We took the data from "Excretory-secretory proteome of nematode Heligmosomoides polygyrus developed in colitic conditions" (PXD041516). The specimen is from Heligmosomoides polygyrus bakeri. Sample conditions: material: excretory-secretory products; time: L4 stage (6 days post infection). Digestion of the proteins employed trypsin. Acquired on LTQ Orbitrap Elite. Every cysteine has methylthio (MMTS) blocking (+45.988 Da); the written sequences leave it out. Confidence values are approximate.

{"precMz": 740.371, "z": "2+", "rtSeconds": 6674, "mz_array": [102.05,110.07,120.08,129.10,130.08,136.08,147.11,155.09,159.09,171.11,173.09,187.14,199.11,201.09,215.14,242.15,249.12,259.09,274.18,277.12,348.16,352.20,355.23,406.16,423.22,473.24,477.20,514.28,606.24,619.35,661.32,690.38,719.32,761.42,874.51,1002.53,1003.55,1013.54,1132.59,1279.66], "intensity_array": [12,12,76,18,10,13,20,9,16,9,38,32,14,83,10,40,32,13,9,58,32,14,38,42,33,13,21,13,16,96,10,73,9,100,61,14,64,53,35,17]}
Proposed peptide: AEFEELAAPVFEK [99%]
Molecular formula: C69H102N14O22
Calculated mass: 1478.7293 Da
Neutral mass: 1478.727 Da
Interpreted peaks:
102.05 imm. E
120.08 imm. F
147.11 y1
173.09 a2
201.09 b2
249.12 EF-CO internal
259.09 EE internal
277.12 EF internal
348.16 b3
406.16 EFE internal
423.22 y3
473.24 PVFE internal
477.20 b4
606.24 b5
619.35 y5
690.38 y6
719.32 b6
761.42 y7
874.51 y8
1003.55 y9
1132.59 y10
1279.66 y11